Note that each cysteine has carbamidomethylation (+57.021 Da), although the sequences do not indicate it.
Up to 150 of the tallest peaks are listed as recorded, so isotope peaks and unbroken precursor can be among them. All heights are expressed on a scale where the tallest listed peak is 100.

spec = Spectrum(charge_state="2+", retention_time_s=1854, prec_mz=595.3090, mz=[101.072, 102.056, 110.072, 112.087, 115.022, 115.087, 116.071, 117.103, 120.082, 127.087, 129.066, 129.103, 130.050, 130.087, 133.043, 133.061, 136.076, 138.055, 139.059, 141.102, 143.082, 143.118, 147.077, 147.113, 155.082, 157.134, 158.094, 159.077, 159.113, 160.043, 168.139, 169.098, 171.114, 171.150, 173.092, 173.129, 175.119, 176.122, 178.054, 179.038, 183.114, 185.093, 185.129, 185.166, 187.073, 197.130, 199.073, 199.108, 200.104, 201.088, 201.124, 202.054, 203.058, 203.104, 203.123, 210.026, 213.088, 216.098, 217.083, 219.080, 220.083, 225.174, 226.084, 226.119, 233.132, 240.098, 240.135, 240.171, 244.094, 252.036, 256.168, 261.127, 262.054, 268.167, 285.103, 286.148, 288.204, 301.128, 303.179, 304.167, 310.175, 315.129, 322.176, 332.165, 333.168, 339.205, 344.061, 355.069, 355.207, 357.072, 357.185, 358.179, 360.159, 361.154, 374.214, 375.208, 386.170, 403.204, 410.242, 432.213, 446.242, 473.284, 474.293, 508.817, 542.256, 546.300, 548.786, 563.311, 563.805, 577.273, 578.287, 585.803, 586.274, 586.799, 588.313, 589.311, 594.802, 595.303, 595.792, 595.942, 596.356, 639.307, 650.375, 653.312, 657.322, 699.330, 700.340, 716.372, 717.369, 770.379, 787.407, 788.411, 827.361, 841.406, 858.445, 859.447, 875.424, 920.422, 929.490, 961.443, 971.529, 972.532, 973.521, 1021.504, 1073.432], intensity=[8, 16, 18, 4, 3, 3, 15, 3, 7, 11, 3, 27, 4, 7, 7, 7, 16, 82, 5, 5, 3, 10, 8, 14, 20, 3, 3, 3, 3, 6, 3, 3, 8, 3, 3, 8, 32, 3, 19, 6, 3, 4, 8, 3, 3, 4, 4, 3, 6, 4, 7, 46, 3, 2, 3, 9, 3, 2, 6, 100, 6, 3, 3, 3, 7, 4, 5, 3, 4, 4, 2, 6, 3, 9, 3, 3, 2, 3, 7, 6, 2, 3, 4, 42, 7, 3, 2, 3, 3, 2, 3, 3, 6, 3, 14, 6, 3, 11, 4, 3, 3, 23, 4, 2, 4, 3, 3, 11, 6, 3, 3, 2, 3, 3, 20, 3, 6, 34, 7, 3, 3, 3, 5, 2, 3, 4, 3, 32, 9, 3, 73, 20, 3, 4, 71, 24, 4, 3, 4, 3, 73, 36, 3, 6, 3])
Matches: {"AM[+15.9949]LAAQDVAQR": "99%"}
Modified residues: oxidation on M2
Chemical formula: C48H84N16O17S
Monoisotopic mass: 1188.5921 Da
Intensity explained: 56%
Bonds covered: 9 of 10
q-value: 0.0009
Source protein: Small ribosomal subunit protein uS11 (RPS14, P62263)
Position in protein: 74-84
Protein's organism: Homo sapiens
Order not fixed by the main ion series: A1-M2
Ion assignments: y1 (175.119); y2 (303.179); y3 (374.214); y4 (473.284); y5 (588.313); y6 (716.372); y7 (787.407); y8 (858.445); y9 (971.529); b2 (219.080); b3 (332.165); b4 (403.204); y1-NH3 (158.094); y2-NH3 (286.148); y3-NH3 (357.185); y7-NH3 (770.379); b2-CH4SO (155.082); b3-CH4SO (268.167); b4-CH4SO (339.205); b5-CH4SO (410.242); a3 (304.167); a4 (375.208); parent²⁺ (595.303); internal AA-CO (115.087); internal AA (143.082); internal VA-CO (143.118); internal LA-CO (157.134); internal VA (171.114); internal LA (185.129); internal AQ (200.104); internal QD-CO (216.098); internal M[+15.9949]L-CO (233.132); internal QD (244.094); internal LAA (256.168); internal M[+15.9949]L (261.127); internal AQD (315.129); internal AAQD (386.170); immonium Q (101.072); immonium R-NH3 (112.087); y1 M+1 (176.122); b2 M+1 (220.083); b3 M+1 (333.168); y5 M+1 (589.311); y6 M+1 (717.369); y7 M+1 (788.411); y8 M+1 (859.447); y9 M+1 (972.532)

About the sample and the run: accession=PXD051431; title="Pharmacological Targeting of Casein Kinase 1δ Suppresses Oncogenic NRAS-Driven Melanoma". Source species: Homo sapiens. For digestion, trypsin was used. MS2 spectra: HCD, acquired on Q Exactive.